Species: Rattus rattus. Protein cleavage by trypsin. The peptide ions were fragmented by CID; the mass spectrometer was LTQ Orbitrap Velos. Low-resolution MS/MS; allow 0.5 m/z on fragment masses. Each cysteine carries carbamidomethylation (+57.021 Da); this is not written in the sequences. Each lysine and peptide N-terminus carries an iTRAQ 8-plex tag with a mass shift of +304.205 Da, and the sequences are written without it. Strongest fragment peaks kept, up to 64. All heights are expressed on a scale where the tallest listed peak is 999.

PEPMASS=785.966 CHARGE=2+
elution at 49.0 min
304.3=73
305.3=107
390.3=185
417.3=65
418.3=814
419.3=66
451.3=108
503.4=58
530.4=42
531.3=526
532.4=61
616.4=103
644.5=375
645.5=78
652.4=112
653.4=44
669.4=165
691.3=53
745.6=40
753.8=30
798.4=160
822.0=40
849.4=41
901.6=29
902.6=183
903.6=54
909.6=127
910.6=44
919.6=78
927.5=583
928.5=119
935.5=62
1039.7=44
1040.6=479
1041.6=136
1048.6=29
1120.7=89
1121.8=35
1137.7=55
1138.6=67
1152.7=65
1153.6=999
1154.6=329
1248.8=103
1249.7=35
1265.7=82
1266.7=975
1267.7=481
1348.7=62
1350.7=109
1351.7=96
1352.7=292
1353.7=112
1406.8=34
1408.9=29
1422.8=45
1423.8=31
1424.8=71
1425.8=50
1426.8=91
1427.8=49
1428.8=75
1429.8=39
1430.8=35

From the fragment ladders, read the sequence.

Precursor record: m/z 785.966 | charge 2+ | neutral mass 1569.917 Da.

y-ion series, C-terminus onward, starting at 19.018 (water plus a proton):
y1 451.3: +432.3 = K(+304.21)
y ion 669.4: +218.1 = a gap that could be A + F, or A + M(+15.99), or M + S
y ion 798.4: +129.0 = E
y ion 927.5: +129.1 = E
y ion 1040.6: +113.1 = L/I
y ion 1153.6: +113.0 = L/I
From the last y ion to the whole peptide (MH+): 417.3 = L/I with the terminal +304.21

b ladder, starting at 1.007 for a proton, read from the N-terminus:
b1 418.3: +417.3 = L/I with the terminal +304.21
b2 531.3: +113.0 = L/I
b3 644.5: +113.2 = L/I
b5 902.6: +258.1 = perhaps E + E
b ion 1120.7: +218.1 = a gap that could be A + F, or A + M(+15.99), or M + S
Difference between MH+ less water and the last b ion: 432.2 = K(+304.21)

So far the sequence reads LLLEE[gap 218.1]K, with masses in place of the unread parts. Read L as L or I.

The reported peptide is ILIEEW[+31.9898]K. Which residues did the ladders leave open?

W[+31.9898] accounts for the 218.1 gap (calc. 218.069).
The whole peptide comes to 1569.923 Da, against 1569.917 measured.

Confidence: 90%
Fragment ions:
- y6, 1153.6
- b1, 418.3
- y4, 927.5
- b2, 531.3
- y5, 1040.6
- b3, 644.5
- y6+i, 1154.6
- a1, 390.3
- b5, 902.6
- y2, 669.4
- y3, 798.4
- y5+i, 1041.6
- y4+i, 928.5
- y2-NH3, 652.4
- y1, 451.3
- a3, 616.4
- b6, 1120.7
- b3+i, 645.5
- b1+i, 419.3
- b2+i, 532.4
- a2, 503.4
- b5+i, 903.6
- y2-NH3+i, 653.4
- b6+i, 1121.8